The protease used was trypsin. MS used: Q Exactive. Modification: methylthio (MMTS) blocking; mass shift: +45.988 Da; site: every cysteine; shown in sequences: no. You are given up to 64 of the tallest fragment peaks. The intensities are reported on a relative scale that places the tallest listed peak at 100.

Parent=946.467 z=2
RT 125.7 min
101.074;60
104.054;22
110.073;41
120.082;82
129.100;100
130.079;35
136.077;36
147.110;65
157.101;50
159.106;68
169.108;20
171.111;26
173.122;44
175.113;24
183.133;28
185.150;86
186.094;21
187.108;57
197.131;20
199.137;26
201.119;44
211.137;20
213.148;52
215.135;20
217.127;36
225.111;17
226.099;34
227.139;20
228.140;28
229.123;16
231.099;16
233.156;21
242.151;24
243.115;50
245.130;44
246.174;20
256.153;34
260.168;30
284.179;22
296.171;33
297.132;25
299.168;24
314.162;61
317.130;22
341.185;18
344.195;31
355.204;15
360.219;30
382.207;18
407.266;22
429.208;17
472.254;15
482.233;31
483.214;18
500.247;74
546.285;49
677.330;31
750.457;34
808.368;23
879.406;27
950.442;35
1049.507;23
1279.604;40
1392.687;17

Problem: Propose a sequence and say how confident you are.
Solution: SVQNAITEVAAMMGENVK, 99%

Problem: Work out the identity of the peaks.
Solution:
104.054 → Imm-M
129.100 → y1-H2O+
147.110 → y1+
187.108 → b2+
242.151 → VAA internal
299.168 → NAI internal
360.219 → y3+
429.208 → b4+
472.254 → a5+
482.233 → b5-H2O+
483.214 → b5-NH3+
500.247 → b5+
546.285 → y5+
677.330 → y6+
808.368 → y7+
879.406 → y8+
950.442 → y9+
1049.507 → y10+
1279.604 → y12+
1392.687 → y13+

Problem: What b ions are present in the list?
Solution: b2, b4 and b5.

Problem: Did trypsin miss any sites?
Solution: Missed sites: 0.

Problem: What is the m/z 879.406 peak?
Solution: Peak m/z 879.406 -> y8+: the last 8 residues (AMMGENVK), charge 1+.

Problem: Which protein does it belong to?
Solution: Elongation factor Ts, mitochondrial (EFTS, A0ABQ7W191), residues 208 to 225.